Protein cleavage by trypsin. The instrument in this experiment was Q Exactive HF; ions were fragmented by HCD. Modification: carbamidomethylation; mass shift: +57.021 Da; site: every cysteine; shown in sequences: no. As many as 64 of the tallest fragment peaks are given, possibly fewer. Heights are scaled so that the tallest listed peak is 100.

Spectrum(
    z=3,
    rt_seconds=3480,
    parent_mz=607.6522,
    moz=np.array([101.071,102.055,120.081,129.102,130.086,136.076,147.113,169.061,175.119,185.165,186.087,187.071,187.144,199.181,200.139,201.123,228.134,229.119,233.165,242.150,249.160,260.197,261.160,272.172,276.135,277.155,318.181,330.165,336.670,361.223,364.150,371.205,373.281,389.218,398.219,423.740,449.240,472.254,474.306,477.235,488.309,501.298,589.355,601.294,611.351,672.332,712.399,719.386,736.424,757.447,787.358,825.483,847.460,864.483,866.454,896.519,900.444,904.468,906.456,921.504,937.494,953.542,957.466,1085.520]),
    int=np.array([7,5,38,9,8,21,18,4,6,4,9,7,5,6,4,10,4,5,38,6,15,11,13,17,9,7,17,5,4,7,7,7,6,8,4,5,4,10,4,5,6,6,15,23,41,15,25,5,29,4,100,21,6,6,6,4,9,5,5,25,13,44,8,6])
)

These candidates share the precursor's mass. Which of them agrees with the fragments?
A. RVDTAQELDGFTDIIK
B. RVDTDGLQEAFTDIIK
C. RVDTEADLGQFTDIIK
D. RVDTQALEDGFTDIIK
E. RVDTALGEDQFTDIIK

C: RVDTEADLGQFTDIIK.

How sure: 0.99
Matched peaks: 101.071 immonium Q | 102.055 immonium E | 120.081 b2-NH3^2 | 129.102 y1-H2O | 130.086 y1-NH3 | 147.113 y1 | 186.087 int GQ | 187.071 int AD | 187.144 y3^2 | 201.123 int DL-CO | 229.119 int DL | 260.197 y2 | 276.135 int QF | 330.165 int TDI | 336.670 b6^2 | 364.150 int FTD | 371.205 b3 | 373.281 y3 | 423.740 y7-H2O^2 | 472.254 b4 | 477.235 int FTDI | 488.309 y4 | 589.355 y5 | 601.294 b5 | 672.332 b6 | 736.424 y6 | 787.358 b7 | 847.460 y7-NH3 | 864.483 y7 | 900.444 b8 | 921.504 y8 | 957.466 b9 | 1085.520 b10
Probably co-isolated: LFGALTPLEPR [z=2] - 175.119 y1 | 261.160 b2 | 272.172 y2 | 318.181 b3 | 389.218 b4 | 611.351 y5 | 712.399 y6 | 825.483 y7 | 896.519 y8 | 953.542 y9